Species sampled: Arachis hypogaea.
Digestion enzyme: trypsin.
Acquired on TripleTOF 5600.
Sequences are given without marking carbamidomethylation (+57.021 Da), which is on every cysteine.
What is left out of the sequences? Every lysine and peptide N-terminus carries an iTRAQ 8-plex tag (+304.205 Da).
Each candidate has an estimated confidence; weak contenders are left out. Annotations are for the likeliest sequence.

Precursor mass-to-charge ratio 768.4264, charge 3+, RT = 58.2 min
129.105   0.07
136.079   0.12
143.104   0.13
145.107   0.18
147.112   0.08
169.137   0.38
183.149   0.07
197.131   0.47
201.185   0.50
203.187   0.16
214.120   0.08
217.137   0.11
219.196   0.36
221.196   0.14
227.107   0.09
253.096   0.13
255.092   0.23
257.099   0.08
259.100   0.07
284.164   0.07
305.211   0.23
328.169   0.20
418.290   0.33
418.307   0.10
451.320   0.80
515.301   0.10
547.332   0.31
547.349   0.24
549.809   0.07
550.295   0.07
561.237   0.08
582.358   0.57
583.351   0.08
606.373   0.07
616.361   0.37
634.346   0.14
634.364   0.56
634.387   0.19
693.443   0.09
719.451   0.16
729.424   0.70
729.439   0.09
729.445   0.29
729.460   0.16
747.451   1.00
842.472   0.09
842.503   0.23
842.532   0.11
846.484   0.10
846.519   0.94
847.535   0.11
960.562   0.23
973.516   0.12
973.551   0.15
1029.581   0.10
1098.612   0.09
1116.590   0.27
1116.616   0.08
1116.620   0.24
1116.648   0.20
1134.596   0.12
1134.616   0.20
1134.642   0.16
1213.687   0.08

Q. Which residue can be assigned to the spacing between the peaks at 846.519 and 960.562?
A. The spacing comes out at 114.043. That corresponds to asparagine (N), residue mass 114.043.

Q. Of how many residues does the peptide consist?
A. It has 15 residues.

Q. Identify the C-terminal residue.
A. Lysine, K.

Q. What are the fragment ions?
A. 451.320 y1 +K, 582.358 y2 +M, 729.424 y3 +F, 842.503 y4 +L, 973.551 y5 +M, 418.290 b1 +L, 547.332 b2 +E, 634.364 b3 +S, 747.451 b4 +L, 846.519 b5 +V, 960.562 b6 +N, 1134.642 b8 +SS, 616.361 b3-H2O, 729.445 b4-H2O, 1029.581 b7-H2O, 1116.620 b8-H2O, 1213.687 b9-H2O, 606.373 a3, 719.451 a4, 328.169 PVM internal, 305.211 tag ion

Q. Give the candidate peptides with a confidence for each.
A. LESLVNSSPVMLFMK
Match confidence: 0.99

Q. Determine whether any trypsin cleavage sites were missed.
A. Zero.